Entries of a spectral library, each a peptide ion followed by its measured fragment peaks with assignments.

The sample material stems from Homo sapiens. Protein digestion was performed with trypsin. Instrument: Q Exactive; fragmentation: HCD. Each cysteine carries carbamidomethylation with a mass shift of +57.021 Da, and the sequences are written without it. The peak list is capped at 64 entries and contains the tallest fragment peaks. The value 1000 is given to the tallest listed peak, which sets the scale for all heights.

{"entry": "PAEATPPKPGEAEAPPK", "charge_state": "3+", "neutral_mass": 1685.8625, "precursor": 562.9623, "peaks": [[110.072, 55], [129.103, 213, "y1-H2O"], [141.103, 326, "a2"], [147.113, 60, "y1"], [149.045, 40], [157.109, 58], [169.098, 305, "b2"], [173.128, 40], [175.119, 53], [178.054, 588], [179.091, 80], [199.109, 57], [201.088, 64], [226.155, 182, "y2-H2O"], [244.166, 122, "y2"], [270.146, 48, "a3"], [272.172, 77], [284.122, 46, "internal PGE"], [298.141, 147, "b3"], [323.209, 354, "y3-H2O"], [341.220, 384, "y3"], [355.162, 47, "internal PGEA"], [369.178, 106, "b4"], [372.182, 41], [385.258, 40], [412.257, 105, "y4"], [448.231, 190, "y9(2+)"], [452.214, 110, "b5-H2O"], [469.217, 45], [470.225, 166, "b5"], [475.006, 57], [485.223, 255], [513.318, 46], [514.253, 94], [518.253, 112], [520.256, 95], [523.258, 72], [524.253, 95], [526.262, 45], [529.261, 243], [533.258, 759], [538.267, 175], [542.261, 56], [544.266, 266], [546.255, 41], [548.269, 498], [553.271, 253], [554.269, 1000], [567.278, 48, "b6"], [609.331, 427, "y12(2+)"], [659.852, 62, "y13(2+)"], [672.364, 37], [695.370, 53, "y14(2+)"], [759.896, 100, "y15(2+)"], [795.418, 109, "y16(2+)"], [798.398, 75, "y8"], [806.411, 58], [874.368, 51], [877.445, 166, "y9-H2O"], [895.454, 348, "y9"], [947.463, 109], [969.442, 54], [1120.598, 78, "y11"], [1217.643, 59]]}
Confidence: 99%

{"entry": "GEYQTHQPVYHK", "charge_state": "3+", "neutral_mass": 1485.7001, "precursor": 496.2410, "peaks": [[101.071, 171, "imm Q"], [102.055, 221, "imm E"], [107.967, 69], [110.072, 616, "imm H"], [124.039, 145], [129.103, 281, "y1-H2O"], [130.086, 175, "y1-NH3"], [136.076, 1000, "imm Y"], [141.066, 639], [147.113, 204, "y1"], [149.024, 98], [159.077, 877, "a2"], [175.120, 138], [178.054, 91], [181.098, 152], [185.093, 70], [187.072, 400, "b2"], [203.104, 79], [210.025, 200], [216.013, 74], [218.008, 153], [219.055, 100], [225.099, 168], [230.114, 464], [239.116, 126], [247.110, 127], [254.151, 168], [266.163, 92, "y2-H2O"], [272.173, 566], [284.173, 152, "y2"], [292.130, 159], [301.142, 558], [307.870, 96], [324.167, 116], [363.113, 82], [364.957, 177], [365.959, 354], [366.956, 113], [367.173, 115, "internal QTH"], [377.943, 133], [379.086, 137], [381.888, 143], [397.085, 74], [403.852, 161], [411.072, 82], [425.250, 107], [447.235, 109, "y3"], [478.236, 123], [478.835, 69], [486.790, 75], [505.263, 208, "y8(2+)"], [530.238, 73, "internal YQTH"], [560.287, 76, "y9-H2O(2+)"], [560.787, 183, "y9-NH3(2+)"], [641.823, 82, "y10-H2O(2+)"], [643.358, 432, "y5"], [650.826, 294, "y10(2+)"], [658.300, 150], [753.409, 70], [754.392, 152, "y6-NH3"], [763.486, 125], [788.372, 132], [908.476, 89, "y7"], [1009.516, 97, "y8"]]}
Confidence: 99%

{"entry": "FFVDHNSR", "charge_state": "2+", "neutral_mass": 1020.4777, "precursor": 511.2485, "peaks": [[101.071, 28], [102.055, 31], [104.053, 25], [110.072, 98, "imm H"], [120.081, 1000, "imm F"], [129.103, 102], [130.087, 77], [133.061, 21], [136.076, 177], [143.118, 71], [147.059, 33], [147.113, 61], [149.023, 25], [156.077, 21], [157.097, 21], [175.104, 21], [175.119, 77, "y1"], [178.054, 75], [185.093, 41], [187.109, 31, "internal VD-CO"], [200.140, 89], [201.123, 26], [203.103, 34], [215.103, 66, "internal VD"], [219.150, 76, "internal FV-CO"], [226.081, 45], [233.078, 51], [247.143, 21, "internal FV"], [257.130, 77, "y4(2+)"], [262.151, 36, "y2"], [267.150, 506, "a2"], [272.172, 282], [280.130, 58], [286.139, 25], [295.145, 222, "b2"], [297.157, 103], [301.148, 27], [314.645, 80, "y5(2+)"], [315.142, 25], [325.151, 135], [331.199, 26], [355.170, 26, "y6-H2O(2+)"], [364.178, 137, "y6(2+)"], [376.196, 64, "y3"], [377.141, 42], [394.170, 54], [437.713, 160, "y7(2+)"], [440.177, 105], [483.319, 27], [502.243, 23, "precursor-H2O(2+)"], [513.254, 345, "y4"], [524.320, 21], [549.274, 23], [611.253, 26, "y5-NH3"], [628.281, 399, "y5"], [663.296, 32], [674.363, 30], [709.341, 23, "y6-H2O"], [710.329, 32, "y6-NH3"], [727.350, 522, "y6"], [794.336, 86], [804.339, 25], [820.364, 33], [874.416, 112, "y7"]]}
Confidence: 99%